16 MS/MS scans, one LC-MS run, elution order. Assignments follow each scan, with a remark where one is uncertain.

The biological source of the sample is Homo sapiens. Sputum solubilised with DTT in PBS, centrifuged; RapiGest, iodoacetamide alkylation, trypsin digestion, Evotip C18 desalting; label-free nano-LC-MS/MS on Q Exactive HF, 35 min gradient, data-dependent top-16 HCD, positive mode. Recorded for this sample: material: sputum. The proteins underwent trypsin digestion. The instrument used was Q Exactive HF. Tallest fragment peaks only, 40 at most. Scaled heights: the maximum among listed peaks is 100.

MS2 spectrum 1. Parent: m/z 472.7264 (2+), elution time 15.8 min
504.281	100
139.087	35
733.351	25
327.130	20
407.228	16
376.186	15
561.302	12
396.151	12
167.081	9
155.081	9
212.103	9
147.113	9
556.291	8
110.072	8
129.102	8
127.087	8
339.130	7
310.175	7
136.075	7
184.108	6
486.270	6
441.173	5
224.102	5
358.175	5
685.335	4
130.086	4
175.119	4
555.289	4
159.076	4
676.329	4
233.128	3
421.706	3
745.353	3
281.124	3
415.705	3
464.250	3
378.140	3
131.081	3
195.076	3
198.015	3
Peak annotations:
- y4, 504.281
- y7, 733.351
- int. PGGD, 327.130
- y3, 407.228
- int. PG, 155.081
- b2, 212.103
- y1, 147.113
- y1-H2O, 129.102
- int. PG-CO, 127.087
- y2, 310.175
- immonium Y, 136.075
- a2, 184.108
- y4-H2O, 486.270
- b5, 441.173
- y7-H2O++, 358.175
- y1-NH3, 130.086
- y6, 676.329
- y8++, 415.705
Hits:
1. (+57.02)-GPGGDPPYK [moderate]
Observed mass: 943.438 Da

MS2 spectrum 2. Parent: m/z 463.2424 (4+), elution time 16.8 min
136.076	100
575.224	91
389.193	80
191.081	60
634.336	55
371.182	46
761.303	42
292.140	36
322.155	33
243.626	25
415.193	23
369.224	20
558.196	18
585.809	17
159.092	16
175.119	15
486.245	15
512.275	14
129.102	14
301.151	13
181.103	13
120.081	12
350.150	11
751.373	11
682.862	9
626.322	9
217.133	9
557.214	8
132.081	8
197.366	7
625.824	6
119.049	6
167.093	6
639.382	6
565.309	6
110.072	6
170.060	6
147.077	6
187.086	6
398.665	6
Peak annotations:
- b3, 389.193
- y10++, 634.336
- b3-H2O, 371.182
- b2, 292.140
- b4++, 243.626
- y3, 369.224
- y9++, 585.809
- y1, 175.119
- b4, 486.245
- y8++, 512.275
- immonium F, 120.081
- y11++, 682.862
- y10-NH3++ 13C, 626.322
- y10-NH3++, 625.824
- a1, 167.093
- immonium H, 110.072
Hits:
1. H(+57.02)PPPPPFQNQQRPPR [weak]
2. (+57.02)-HPPPPPFQNQQRPPR [very weak]
The doubt is over which residue is modified.
Observed mass: 1848.940 Da

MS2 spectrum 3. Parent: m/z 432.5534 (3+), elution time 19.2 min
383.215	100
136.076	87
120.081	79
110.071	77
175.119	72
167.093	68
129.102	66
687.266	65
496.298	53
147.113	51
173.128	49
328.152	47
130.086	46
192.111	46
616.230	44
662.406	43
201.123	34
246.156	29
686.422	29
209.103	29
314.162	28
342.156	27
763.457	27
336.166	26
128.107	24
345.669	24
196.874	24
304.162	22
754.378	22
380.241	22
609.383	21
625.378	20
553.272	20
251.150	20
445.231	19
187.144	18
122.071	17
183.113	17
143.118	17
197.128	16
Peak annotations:
- y3, 383.215
- immonium F, 120.081
- immonium H, 110.071
- y1, 175.119
- a1, 167.093
- b6, 687.266
- y4, 496.298
- y3++, 192.111
- b5, 616.230
- y2, 246.156
- int. HA, 209.103
- a2, 314.162
- b2, 342.156
- y5, 609.383
- int. IH, 251.150
Hits:
1. H(+57.02)FC(+57.02)GGALIHAR [weak]
2. (+57.02)-HFC(+57.02)GGALIHAR [very weak]
The doubt is over which residue is modified.
Observed mass: 1294.638 Da

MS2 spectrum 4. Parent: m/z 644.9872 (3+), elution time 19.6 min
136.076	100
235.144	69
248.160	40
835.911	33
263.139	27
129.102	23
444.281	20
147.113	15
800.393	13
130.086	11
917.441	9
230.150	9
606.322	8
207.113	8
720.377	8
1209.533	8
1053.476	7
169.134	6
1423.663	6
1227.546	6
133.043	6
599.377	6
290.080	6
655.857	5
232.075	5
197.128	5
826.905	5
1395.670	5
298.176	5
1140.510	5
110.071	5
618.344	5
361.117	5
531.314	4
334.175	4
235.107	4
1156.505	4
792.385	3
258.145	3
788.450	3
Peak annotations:
- immonium Y, 136.076
- a2, 235.144
- y2, 248.160
- y15++, 835.911
- b2, 263.139
- y1-H2O, 129.102
- y4, 444.281
- y1, 147.113
- y14++, 800.393
- y1-NH3, 130.086
- y16++, 917.441
- y2-H2O, 230.150
- y11++, 606.322
- int. YA-CO, 207.113
- y13++, 720.377
- int. PV-CO, 169.134
- immonium C(cam), 133.043
- int. C(+57.02)E, 290.080
- y12++, 655.857
- int. AC(+57.02), 232.075
- int. PV, 197.128
- y15-H2O++, 826.905
- int. PVT, 298.176
- immonium H, 110.071
- y6, 618.344
- int. AC(+57.02)E, 361.117
- y5, 531.314
- b3, 334.175
- int. YA, 235.107
- int. GLS, 258.145
- y8, 788.450
Hits:
1. VYAC(+57.02)EVTH(+57.02)QGLSSPVTK [moderate]
Observed mass: 1931.940 Da

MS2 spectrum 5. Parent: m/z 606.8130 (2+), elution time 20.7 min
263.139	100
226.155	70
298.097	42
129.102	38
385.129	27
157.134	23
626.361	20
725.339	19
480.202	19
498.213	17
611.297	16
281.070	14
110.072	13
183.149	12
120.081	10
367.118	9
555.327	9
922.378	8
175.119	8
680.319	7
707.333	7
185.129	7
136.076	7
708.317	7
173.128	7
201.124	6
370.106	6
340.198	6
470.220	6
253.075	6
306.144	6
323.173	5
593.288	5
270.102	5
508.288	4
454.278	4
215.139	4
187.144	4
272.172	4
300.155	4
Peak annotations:
- y2, 263.139
- int. PK, 226.155
- b2, 298.097
- b3, 385.129
- b6, 725.339
- b4-H2O, 480.202
- b4, 498.213
- b5, 611.297
- immonium H, 110.072
- immonium F, 120.081
- b3-H2O, 367.118
- b6-H2O, 707.333
- b6-NH3, 708.317
- int. SI-CO, 173.128
- int. SI, 201.124
- int. NPK, 340.198
- a4, 470.220
- b5-H2O, 593.288
- a2, 270.102
Hits:
1. C(+57.02)HSIINPKPF [very strong]
Chemical formula: C55H85N15O14S
Cleavages seen: 6 of 9
Taxon: Homo sapiens
Observed mass: 1211.611 Da

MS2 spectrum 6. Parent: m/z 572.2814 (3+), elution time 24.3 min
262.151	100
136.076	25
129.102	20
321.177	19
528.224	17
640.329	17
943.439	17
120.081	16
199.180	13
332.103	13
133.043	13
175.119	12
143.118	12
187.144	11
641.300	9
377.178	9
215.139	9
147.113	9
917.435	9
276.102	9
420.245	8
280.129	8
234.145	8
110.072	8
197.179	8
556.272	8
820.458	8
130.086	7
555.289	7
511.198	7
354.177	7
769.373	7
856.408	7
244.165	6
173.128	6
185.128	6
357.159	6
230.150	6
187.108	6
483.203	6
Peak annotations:
- immonium Y, 136.076
- y1-H2O, 129.102
- y3, 321.177
- b5-H2O, 528.224
- y6, 640.329
- y9, 943.439
- b3, 332.103
- immonium C(cam), 133.043
- y1, 147.113
- y4, 420.245
- y2, 234.145
- y1-NH3, 130.086
- y7, 769.373
- y8, 856.408
Hits:
1. (+57.02)-GGC(+57.02)ITLISSEGYVSSK [moderate]
Observed mass: 1713.822 Da

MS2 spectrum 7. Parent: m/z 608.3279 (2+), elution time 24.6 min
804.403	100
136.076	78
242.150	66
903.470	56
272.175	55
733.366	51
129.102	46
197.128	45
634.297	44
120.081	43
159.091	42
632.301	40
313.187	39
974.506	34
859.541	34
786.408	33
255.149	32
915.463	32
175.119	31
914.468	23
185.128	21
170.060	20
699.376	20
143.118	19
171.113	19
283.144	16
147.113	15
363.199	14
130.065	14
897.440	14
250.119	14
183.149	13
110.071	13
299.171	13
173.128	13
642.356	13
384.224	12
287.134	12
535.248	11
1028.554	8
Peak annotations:
- y7, 804.403
- b3, 242.150
- y8, 903.470
- y6, 733.366
- y5, 634.297
- b4, 313.187
- y9, 974.506
- y1, 175.119
Hits:
1. GALAVAVAQ(+0.98)VC(+57.02)R [strong]
Chemical formula: C51H90N16O16S
Cleavages seen: 6 of 11
Taxon: Homo sapiens
Observed mass: 1214.641 Da

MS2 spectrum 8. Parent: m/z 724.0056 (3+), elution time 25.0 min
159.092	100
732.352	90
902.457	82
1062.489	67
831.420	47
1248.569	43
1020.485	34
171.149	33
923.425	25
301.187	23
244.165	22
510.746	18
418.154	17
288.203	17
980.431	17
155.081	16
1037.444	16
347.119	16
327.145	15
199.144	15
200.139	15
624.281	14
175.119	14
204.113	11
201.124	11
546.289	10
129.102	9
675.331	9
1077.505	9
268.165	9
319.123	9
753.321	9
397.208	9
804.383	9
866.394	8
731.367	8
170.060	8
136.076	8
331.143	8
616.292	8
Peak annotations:
- y11, 1248.569
- y9, 1020.485
- y8, 923.425
- y2, 244.165
- y9++, 510.746
- b9, 1037.444
- b6-NH3++, 347.119
- y5, 624.281
- y1-H2O, 129.102
- int. LPG, 268.165
- y6, 753.321
- int. PGLE, 397.208
- y7, 866.394
- immonium Y, 136.076
- y11-NH3++, 616.292
Hits:
1. (+57.02)-NPSGHC(+57.02)LVDLPGLEGC(+57.02)YPK [very weak]
Observed mass: 2168.995 Da

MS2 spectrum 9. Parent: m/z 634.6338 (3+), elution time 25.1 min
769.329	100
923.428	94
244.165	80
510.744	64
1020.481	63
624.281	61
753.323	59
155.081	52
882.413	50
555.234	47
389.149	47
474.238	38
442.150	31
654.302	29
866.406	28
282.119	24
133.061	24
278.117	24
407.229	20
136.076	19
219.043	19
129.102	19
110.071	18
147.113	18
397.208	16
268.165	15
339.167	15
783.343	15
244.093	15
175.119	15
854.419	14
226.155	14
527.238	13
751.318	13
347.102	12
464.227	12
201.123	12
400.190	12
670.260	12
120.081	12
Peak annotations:
- b7, 769.329
- y8, 923.428
- y2, 244.165
- y9++, 510.744
- y9, 1020.481
- y5, 624.281
- y6, 753.323
- int. PG, 155.081
- b8, 882.413
- b5, 555.234
- b4, 442.150
- b6, 654.302
- y7, 866.406
- b3, 282.119
- y3, 407.229
- immonium Y, 136.076
- y1-H2O, 129.102
- immonium H, 110.071
- y1, 147.113
- int. PGLE, 397.208
- int. LPG, 268.165
- a8, 854.419
- y2-H2O, 226.155
- a5, 527.238
- b7-H2O, 751.318
- int. EGC(+57.02), 347.102
Hits:
1. SGHC(+57.02)LVDLPGLEGC(+57.02)YPK [very strong]
Chemical formula: C82H128N22O26S2
Cleavages seen: 13 of 16
Taxon: Homo sapiens
Observed mass: 1900.880 Da

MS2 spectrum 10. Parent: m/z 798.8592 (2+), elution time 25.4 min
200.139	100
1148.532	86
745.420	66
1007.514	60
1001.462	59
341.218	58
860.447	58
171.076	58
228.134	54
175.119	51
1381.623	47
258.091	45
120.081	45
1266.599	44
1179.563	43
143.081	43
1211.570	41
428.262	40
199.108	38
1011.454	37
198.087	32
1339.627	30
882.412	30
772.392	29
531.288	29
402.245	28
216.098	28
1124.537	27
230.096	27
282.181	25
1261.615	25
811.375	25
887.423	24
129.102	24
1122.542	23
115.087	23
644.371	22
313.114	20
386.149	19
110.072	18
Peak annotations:
- y6, 745.420
- y8, 1007.514
- y7, 860.447
- y1, 175.119
- y12, 1381.623
- immonium F, 120.081
- y11, 1266.599
- y10, 1179.563
- b2-H2O, 198.087
- y4, 531.288
- y3, 402.245
- b2, 216.098
- y9, 1122.542
- y5, 644.371
- b3-H2O, 313.114
Hits:
1. (+57.02)-GTDSGDFDTLENLR [weak]
Observed mass: 1595.704 Da

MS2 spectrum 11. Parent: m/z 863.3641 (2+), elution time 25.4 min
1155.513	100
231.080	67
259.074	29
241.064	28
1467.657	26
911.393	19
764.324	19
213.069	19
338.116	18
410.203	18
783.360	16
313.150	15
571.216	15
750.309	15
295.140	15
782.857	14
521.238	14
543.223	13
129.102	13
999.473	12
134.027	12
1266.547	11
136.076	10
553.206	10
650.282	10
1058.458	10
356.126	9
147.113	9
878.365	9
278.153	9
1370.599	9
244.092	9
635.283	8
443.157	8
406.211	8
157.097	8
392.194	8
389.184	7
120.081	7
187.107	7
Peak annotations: -
Hits: no confident match
Observed mass: 1724.714 Da

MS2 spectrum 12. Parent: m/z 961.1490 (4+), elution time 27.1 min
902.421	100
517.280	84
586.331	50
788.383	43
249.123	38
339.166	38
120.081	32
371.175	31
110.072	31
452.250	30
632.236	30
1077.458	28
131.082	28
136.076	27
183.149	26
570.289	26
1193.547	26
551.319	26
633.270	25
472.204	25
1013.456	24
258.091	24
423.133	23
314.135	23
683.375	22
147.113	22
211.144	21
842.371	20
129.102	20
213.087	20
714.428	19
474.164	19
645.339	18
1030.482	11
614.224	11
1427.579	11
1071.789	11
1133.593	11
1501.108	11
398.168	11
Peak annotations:
- y8, 902.421
- y4, 517.280
- immonium F, 120.081
- int. C(+57.02)PL, 371.175
- immonium H, 110.072
- b5, 632.236
- y18++, 1077.458
- a1, 131.082
- immonium Y, 136.076
- int. PL-CO, 183.149
- y10, 1193.547
- int. PLFC(+57.02)D, 633.270
- b4, 472.204
- y9-NH3, 1013.456
- int. C(+57.02)P, 258.091
- int. FC(+57.02)D, 423.133
- int. PDT, 314.135
- y1, 147.113
- int. PL, 211.144
- b7, 842.371
- y1-H2O, 129.102
- int. PD, 213.087
- int. PDTC(+57.02), 474.164
- y6, 645.339
- y9, 1030.482
- b5-H2O, 614.224
Hits:
1. (+57.02)-TPDTC(+57.02)PLFC(+57.02)DFYNPHGGC(+57.02)EWHYQPC(+57.02)GAPC(+57.02)LK [very weak]
Observed mass: 3840.567 Da

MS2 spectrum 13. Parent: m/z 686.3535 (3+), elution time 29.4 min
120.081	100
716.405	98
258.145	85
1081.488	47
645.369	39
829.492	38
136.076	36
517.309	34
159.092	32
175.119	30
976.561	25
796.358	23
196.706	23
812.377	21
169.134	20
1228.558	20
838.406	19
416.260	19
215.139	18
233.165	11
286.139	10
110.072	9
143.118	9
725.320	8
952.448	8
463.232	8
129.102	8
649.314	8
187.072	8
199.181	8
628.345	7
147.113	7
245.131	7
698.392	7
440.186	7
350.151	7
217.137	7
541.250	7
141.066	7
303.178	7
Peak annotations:
- immonium F, 120.081
- y6, 716.405
- a2, 258.145
- b9, 1081.488
- y5, 645.369
- y7, 829.492
- y4, 517.309
- y1, 175.119
- y8, 976.561
- b10, 1228.558
- b7, 838.406
- y3, 416.260
- int. TL, 215.139
- b2, 286.139
- immonium H, 110.072
- b6, 725.320
- b8, 952.448
- y5-NH3, 628.345
- y6-H2O, 698.392
- int. SSHQ, 440.186
- b9++, 541.250
- y2, 303.178
Hits:
1. (+57.02)-DLSSHQLNEFLAQTLQR [weak]
2. D(+57.02)LSSHQLNEFLAQTLQR [very weak]
The doubt is over which residue is modified.
Observed mass: 2056.039 Da

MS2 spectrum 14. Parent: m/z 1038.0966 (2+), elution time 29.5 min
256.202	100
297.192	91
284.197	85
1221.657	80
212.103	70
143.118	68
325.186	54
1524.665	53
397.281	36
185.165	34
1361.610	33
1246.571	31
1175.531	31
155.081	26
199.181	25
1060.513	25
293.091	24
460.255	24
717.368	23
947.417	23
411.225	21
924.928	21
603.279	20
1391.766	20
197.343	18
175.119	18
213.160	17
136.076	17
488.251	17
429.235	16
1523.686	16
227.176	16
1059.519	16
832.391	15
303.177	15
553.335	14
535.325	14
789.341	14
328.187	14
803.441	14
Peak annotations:
- a2, 256.202
- b2, 284.197
- y11, 1221.657
- a1, 143.118
- b3, 397.281
- y13, 1391.766
- b5-H2O, 553.335
Hits:
1. (+57.02)-LLLSSLGIPVNHLIEGSQK [very weak]
Observed mass: 2074.179 Da

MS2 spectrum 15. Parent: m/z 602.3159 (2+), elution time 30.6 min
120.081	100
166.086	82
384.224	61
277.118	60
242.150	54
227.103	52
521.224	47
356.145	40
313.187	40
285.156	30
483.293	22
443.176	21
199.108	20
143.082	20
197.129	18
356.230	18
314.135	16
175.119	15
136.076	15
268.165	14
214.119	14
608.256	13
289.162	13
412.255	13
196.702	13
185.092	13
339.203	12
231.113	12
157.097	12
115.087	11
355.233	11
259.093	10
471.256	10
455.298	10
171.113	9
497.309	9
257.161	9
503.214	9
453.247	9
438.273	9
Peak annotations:
- immonium F, 120.081
- y1, 166.086
- b5, 384.224
- y2-H2O, 277.118
- b3, 242.150
- int. PE, 227.103
- y4, 521.224
- int. PEE, 356.145
- b4, 313.187
- b6, 483.293
- int. SPEE, 443.176
- int. PE-CO, 199.108
- b2, 143.082
- a5, 356.230
- int. SPE, 314.135
- y5, 608.256
- int. SP, 185.092
- int. SP-CO, 157.097
- a2, 115.087
- int. AAVL, 355.233
- int. EE, 259.093
- a6, 455.298
- int. AV, 171.113
- y4-H2O, 503.214
Hits:
1. AAVAAVLSPEEF [very strong]
Chemical formula: C55H86N12O18
Cleavages seen: 8 of 11
Taxon: Homo sapiens
Observed mass: 1202.617 Da

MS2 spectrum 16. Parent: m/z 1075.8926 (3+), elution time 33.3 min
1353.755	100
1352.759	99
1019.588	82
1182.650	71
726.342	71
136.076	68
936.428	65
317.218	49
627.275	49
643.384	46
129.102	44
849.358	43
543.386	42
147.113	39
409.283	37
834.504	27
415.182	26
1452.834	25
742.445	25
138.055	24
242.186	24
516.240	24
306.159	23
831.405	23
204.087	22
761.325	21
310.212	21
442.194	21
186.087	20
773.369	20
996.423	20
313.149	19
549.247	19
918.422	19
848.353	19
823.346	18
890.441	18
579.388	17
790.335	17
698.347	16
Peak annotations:
- y12 13C, 1353.755
- y12, 1352.759
- y9, 1019.588
- y10, 1182.650
- immonium Y, 136.076
- b9, 936.428
- y3, 317.218
- int. PSQEGQ, 627.275
- y1-H2O, 129.102
- y5, 543.386
- y1, 147.113
- y7, 834.504
- b4, 415.182
- y2-H2O, 242.186
- int. PSQE, 442.194
- int. GQ, 186.087
- b8, 773.369
- int. PSQ, 313.149
- b9-H2O, 918.422
Hits:
1. LDGQ(+0.98)ISSAYPSQEGQVLVGIYGQYQLLGIK [strong]
Chemical formula: C146H229N35O47
Cleavages seen: 10 of 29
Taxon: Homo sapiens
Observed mass: 3224.656 Da